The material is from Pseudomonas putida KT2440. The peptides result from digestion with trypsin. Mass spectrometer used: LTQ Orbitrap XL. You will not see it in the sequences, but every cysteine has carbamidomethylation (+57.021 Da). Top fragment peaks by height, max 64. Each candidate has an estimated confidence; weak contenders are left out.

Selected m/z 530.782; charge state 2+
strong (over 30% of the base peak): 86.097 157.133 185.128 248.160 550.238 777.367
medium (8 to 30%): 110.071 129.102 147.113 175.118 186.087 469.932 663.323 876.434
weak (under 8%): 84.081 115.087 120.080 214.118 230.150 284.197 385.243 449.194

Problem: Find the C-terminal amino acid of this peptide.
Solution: Arginine, i.e. R.

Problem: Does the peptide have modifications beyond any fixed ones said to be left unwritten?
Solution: No, none.

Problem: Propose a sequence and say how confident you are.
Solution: ALVNLTCGGR
Confidence: 99%
Alternatives: none in contention

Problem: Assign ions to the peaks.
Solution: 86.097 = imm. L/I; 157.133 = a2; 175.118 = y1; 185.128 = b2; 214.118 = internal VN; 284.197 = b3; 449.194 = y4; 550.238 = y5; 663.323 = y6; 777.367 = y7; 876.434 = y8

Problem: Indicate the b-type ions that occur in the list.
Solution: b2 and b3.

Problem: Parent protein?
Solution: Protein translocase subunit SecD (secD, Q88PL5), residues 604 to 613.